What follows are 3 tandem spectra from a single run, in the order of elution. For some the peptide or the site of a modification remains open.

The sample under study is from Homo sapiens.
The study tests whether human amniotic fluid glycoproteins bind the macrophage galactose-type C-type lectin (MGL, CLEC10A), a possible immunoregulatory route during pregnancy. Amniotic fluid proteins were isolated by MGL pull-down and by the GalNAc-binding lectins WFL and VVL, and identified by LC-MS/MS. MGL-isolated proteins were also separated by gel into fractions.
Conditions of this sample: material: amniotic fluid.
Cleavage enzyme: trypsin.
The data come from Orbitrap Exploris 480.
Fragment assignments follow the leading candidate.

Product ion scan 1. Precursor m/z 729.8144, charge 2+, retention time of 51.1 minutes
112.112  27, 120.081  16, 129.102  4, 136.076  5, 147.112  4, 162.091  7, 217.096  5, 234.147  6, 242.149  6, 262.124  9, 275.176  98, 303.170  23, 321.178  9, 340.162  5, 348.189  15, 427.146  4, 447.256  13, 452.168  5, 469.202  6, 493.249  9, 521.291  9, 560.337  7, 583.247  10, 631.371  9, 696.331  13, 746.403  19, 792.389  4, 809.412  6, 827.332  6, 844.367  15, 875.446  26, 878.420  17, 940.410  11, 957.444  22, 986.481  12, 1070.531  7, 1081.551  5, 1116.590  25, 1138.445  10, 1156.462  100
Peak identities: 147.112 [y1 +K]; 234.147 [y2 +S]; 321.178 [y3 +S]; 521.291 [y5 +SI]; 878.420 [y8 +NQD]; 1156.462 [y10 +C[+45.9877]E]; 303.170 [b2 +[+26.0157]-YI]; 452.168 [b3 +C[+45.9877]]; 1138.445 [b9]; 129.102 [y1-H2O]; 162.091 [a1]; 275.176 [a2]; 136.076 [Y immonium]
Best match: [+26.0157]-YIC[+45.9877]ENQDSISSK, 0.80

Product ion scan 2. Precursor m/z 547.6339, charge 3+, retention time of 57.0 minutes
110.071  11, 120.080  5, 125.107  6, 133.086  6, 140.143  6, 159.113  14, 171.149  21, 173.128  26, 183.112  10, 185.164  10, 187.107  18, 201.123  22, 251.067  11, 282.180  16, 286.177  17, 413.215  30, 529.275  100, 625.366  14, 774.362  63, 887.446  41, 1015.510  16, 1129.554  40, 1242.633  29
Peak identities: 413.215 [y3 +HEK]; 625.366 [y5 +VL]; 774.362 [y6 +C[+45.9877]]; 887.446 [y7 +L]; 1015.510 [y8 +Q]; 1129.554 [y9 +N]; 1242.633 [y10 +L]; 201.123 [b2 +LS]; 183.112 [b2-H2O]; 282.180 [b3-H2O]; 173.128 [a2]; 159.113 [internal SV-CO]; 187.107 [internal SV]; 286.177 [internal SVV]; 110.071 [H immonium]
Best match: LSVVLNQLC[+45.9877]VLHEK, 0.99

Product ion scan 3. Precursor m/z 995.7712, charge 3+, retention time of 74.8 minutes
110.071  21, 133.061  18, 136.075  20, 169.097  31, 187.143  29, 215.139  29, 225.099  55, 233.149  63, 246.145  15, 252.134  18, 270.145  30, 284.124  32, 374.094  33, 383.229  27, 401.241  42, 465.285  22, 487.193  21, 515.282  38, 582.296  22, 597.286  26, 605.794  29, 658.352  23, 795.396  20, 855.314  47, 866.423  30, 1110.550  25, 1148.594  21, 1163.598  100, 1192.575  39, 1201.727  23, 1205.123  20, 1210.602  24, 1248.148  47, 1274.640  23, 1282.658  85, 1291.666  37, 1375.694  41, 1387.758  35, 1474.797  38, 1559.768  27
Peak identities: 795.396 [y7]; 866.423 [y8 +A]; 1163.598 [y11 +PSL]; 582.296 [y11++]; 1559.768 [y15]; 225.099 [b2 +SH]; 374.094 [b3 +C[+45.9877]]; 855.314 [b15++]; 284.124 [internal PAD]; 110.071 [H immonium]
Best match: SHC[+45.9877]IAEVENDEMPADLPSLAADFVESK with a sodium ion in place of a proton (+21.982 Da) (unlocalised), 0.40